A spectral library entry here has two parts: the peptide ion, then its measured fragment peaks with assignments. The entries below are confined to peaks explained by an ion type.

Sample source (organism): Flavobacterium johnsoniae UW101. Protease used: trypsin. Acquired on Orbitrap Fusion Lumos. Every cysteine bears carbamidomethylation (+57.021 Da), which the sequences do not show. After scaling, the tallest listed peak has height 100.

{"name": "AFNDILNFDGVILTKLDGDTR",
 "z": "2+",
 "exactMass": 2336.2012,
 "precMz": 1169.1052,
 "productMz": [175.118, 191.117, 219.111, 228.134, 230.077, 276.166, 333.157, 377.145, 448.182, 448.215, 533.270, 561.265, 563.244, 676.324, 804.421, 832.425, 905.466, 1018.552, 1131.632, 1287.726, 1402.754, 1403.753, 1549.816, 1663.862, 1776.940],
 "rel_int": [9.9, 17.2, 10.1, 9.6, 14.7, 100.0, 13.4, 18.8, 57.1, 23.6, 14.4, 18.8, 12.7, 20.1, 11.2, 10.7, 14.3, 30.9, 27.7, 46.8, 33.9, 35.7, 21.9, 21.8, 19.5],
 "assignment": ["y1", "a2", "b2", "internal-LN", "internal-ND", "y2", "b3", "internal-FND", "b4", "y4", "a5", "b5", "y5", "y6", "y7", "y15^2", "y8", "y9", "y10", "y12", "y13", "y13 isotope", "y14", "y15", "y16"]}
Confidence in the match: almost certain, 99%

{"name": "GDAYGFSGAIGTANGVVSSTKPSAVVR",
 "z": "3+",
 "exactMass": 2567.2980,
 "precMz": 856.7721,
 "productMz": [175.119, 177.102, 205.098, 207.113, 216.098, 235.108, 244.093, 274.186, 292.130, 628.378, 700.899, 756.474, 786.940, 806.445, 815.450, 863.483, 871.991, 907.507, 927.016, 936.019, 936.522, 944.552, 971.027, 979.536, 980.039, 1031.586, 1081.584, 1113.626, 1130.654, 1229.724, 1286.742, 1400.784, 1471.823, 1572.867, 1612.865, 1629.894],
 "rel_int": [12.2, 6.2, 9.1, 10.9, 11.3, 6.4, 33.8, 5.3, 10.6, 71.8, 10.9, 13.1, 12.9, 6.6, 37.1, 6.7, 13.5, 6.3, 5.1, 10.3, 14.5, 26.5, 5.7, 17.6, 28.2, 93.9, 13.7, 5.7, 100.0, 14.2, 39.0, 33.0, 27.7, 10.6, 7.4, 28.8],
 "assignment": ["y1", "internal-GF-28", "internal-GF", "internal-AY-28", "a3", "internal-AY", "b3", "y2", "internal-AYG", "y6", "y14^2", "y7", "y16^2", "y17-18^2", "y17^2", "y18-17^2", "y18^2", "y19^2", "y20-18^2", "y20^2", "y20^2 isotope", "y9", "y21-17^2", "y21^2", "y21^2 isotope", "y10", "y23^2", "y11-17", "y11", "y12", "y13", "y14", "y15", "y16", "y17-17", "y17"]}
Confidence in the match: almost certain, 99%

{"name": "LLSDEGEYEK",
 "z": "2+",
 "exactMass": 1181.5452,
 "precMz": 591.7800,
 "productMz": [129.102, 130.086, 136.076, 147.113, 173.128, 175.072, 199.180, 201.124, 203.066, 227.175, 258.145, 265.117, 276.155, 293.113, 332.108, 350.136, 389.129, 439.219, 568.263, 582.771, 625.283, 736.314, 754.326, 869.352, 938.373, 956.383, 1051.459, 1069.467],
 "rel_int": [8.5, 4.5, 9.7, 8.6, 1.6, 1.7, 65.7, 2.6, 1.7, 20.4, 3.6, 1.2, 5.2, 2.2, 2.6, 1.4, 1.5, 12.2, 2.7, 1.8, 12.8, 4.3, 19.5, 10.7, 3.6, 100.0, 4.1, 15.9],
 "assignment": ["y1-18", "y1-17", "imm(Y)", "y1", "internal-LS-28", "internal-SD-28", "a2", "internal-LS", "internal-SD", "b2", "y2-18", "internal-EY-28", "y2", "internal-EY", "internal-SDE", "internal-GEY", "internal-SDEG", "y3", "y4", "prec-18^2", "y5", "y6-18", "y6", "y7", "y8-18", "y8", "y9-18", "y9"]}
Confidence in the match: almost certain, 99%

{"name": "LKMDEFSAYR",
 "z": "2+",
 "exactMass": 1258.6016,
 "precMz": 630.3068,
 "productMz": [120.080, 136.075, 242.186, 496.250, 573.767, 643.319, 772.359, 887.388, 1018.429],
 "rel_int": [3.4, 4.4, 11.3, 11.6, 19.6, 13.2, 17.1, 33.9, 100.0],
 "assignment": ["imm(F)", "imm(Y)", "b2", "y4", "y9^2", "y5", "y6", "y7", "y8"]}
Confidence in the match: almost certain, 99%